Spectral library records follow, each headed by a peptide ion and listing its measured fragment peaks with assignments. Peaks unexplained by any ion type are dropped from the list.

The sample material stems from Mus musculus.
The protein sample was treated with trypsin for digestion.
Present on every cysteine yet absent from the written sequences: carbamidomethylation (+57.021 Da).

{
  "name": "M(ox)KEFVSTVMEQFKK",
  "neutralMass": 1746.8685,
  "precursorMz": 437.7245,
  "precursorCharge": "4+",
  "mass_to_charge": [101.071, 102.055, 104.053, 120.081, 129.102, 130.086, 147.113, 275.207, 276.136, 341.184, 389.147, 405.178, 405.712, 422.275, 455.246, 488.249, 505.771, 549.288, 552.246, 661.362, 679.377, 810.418, 909.485],
  "ab": [15, 15, 15, 100, 96, 23, 42, 8, 21, 6, 13, 22, 20, 12, 20, 9, 12, 14, 49, 7, 32, 66, 18],
  "label": ["immonium Q", "immonium E", "immonium M", "immonium F", "y1-H2O", "y1-NH3", "y1", "y2", "b2", "b3-CH4SO", "internal MEQ", "b3", "y6^2+", "y3", "y7^2+", "b4-CH4SO", "y8^2+", "y9^2+", "b4", "y5-H2O", "y5", "y6", "y7"]
}
ID confidence: 99%